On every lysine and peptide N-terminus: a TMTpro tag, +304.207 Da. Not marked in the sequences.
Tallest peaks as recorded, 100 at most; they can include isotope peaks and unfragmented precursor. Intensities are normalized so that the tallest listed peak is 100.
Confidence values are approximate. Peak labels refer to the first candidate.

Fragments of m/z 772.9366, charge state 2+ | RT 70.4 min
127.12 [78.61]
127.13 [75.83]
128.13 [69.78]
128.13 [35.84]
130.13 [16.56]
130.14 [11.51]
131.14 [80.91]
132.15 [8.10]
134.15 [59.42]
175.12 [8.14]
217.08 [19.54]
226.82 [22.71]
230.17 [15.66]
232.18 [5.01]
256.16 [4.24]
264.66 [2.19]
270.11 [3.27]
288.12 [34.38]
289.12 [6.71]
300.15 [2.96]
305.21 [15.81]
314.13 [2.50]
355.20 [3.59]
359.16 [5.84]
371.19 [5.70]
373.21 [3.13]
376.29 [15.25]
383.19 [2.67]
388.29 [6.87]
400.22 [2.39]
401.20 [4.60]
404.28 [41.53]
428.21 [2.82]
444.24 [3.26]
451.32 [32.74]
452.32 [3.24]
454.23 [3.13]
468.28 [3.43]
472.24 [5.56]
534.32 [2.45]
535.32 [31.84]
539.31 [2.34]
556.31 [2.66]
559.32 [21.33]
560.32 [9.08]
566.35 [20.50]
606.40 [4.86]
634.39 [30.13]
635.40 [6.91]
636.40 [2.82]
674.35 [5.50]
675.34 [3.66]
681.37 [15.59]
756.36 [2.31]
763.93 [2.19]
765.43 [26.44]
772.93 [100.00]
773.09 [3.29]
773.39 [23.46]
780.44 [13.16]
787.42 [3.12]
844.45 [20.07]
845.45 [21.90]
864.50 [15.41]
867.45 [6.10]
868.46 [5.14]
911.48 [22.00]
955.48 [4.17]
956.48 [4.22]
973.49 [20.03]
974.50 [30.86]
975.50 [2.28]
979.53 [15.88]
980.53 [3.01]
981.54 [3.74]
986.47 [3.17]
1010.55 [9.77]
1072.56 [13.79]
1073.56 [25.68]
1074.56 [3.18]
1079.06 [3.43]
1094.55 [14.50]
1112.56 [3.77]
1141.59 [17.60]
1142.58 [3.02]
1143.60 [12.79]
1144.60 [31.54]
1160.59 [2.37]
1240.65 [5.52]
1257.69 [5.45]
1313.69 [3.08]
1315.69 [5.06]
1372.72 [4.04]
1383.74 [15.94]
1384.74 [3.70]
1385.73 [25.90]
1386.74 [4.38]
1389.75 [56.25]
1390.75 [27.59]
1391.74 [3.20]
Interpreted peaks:
y1: 451.32
y2: 566.35
y3: 681.37
y4: 780.44
y5: 911.48
y6: 1010.55
y7: 1141.59
b1: 404.28
b2: 535.32
b3: 634.39
b4: 765.43
b5: 864.50
b6: 979.53
b7: 1094.55
a1: 376.29
a3: 606.40
precursor-18(2+): 763.93
precursor(2+): 772.93
tag ion: 305.21
tag reporter: 127.12
tag reporter: 127.13
tag reporter: 128.13
tag reporter: 128.13
tag reporter: 130.13
tag reporter: 130.14
tag reporter: 131.14
tag reporter: 132.15
tag reporter: 134.15
y1 M+1: 452.32
b3 M+1: 635.40
b3 M+2: 636.40
b6 M+1: 980.53
What it could be:
- VMVMVDDK (99%)
Formula: C55[13C]14H119N11[15N]4O19S2; Monoisotopic mass: 1543.8599 Da; Precursor mass error: -0.8 ppm; Explained intensity: 58%; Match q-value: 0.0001; Observed mass: 1543.859 Da; Order not fixed by the main ion series: none

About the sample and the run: Digestion: trypsin. These spectra were measured on Orbitrap Fusion Lumos.